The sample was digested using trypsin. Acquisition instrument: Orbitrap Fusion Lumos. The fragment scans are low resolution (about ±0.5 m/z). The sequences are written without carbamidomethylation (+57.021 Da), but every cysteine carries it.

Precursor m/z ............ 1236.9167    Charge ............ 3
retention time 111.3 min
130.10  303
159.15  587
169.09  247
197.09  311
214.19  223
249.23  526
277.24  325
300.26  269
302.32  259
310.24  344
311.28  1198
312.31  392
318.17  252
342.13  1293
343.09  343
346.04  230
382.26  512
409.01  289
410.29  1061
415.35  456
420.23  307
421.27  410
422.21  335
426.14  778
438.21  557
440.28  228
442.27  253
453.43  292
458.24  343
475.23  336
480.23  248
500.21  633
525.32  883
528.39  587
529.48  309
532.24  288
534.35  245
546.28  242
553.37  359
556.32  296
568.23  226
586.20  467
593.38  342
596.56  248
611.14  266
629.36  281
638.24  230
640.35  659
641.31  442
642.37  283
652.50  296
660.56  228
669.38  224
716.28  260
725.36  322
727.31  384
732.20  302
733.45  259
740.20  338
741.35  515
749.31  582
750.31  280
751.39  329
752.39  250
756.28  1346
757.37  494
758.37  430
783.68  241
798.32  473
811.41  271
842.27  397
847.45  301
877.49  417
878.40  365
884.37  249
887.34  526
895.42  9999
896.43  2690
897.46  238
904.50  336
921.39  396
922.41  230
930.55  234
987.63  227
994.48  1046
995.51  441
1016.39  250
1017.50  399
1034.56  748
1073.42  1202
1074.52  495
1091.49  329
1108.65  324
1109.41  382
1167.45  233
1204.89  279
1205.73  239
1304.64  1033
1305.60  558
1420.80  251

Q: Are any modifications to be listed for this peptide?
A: No, none.

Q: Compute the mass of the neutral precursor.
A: Subtract 1.00728 from the m/z and multiply the result by 3: 3707.728 Da.

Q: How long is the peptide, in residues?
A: The peptide is 34 residues long.

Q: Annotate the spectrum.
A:
159.15: imm W
249.23: a2
310.24: y2
420.23: y3-H2O
438.21: y3
532.24: b5-H2O
640.35: y5
741.35: y6
751.39: b7
798.32: y7
895.42: y8
896.43: y8 M+1
921.39: b9
922.41: b9 M+1
994.48: y9
995.51: y9 M+1
1017.50: b10-NH3
1034.56: b10
1073.42: b11-H2O
1304.64: y12
1305.60: y12 M+1

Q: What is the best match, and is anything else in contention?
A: YIADSNSGLLGLQPEDWLDMADPVNVPGTSDQYK
Reliability: 0.99

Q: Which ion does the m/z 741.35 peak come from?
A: m/z 741.35, ion y6, the last 6 residues (TSDQYK), charge 1+.

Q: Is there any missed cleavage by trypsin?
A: Zero missed sites.

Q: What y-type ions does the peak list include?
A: y2, y3, y5, y6, y7, y8, y9 and y12.

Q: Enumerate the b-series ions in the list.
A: b7, b9 and b10.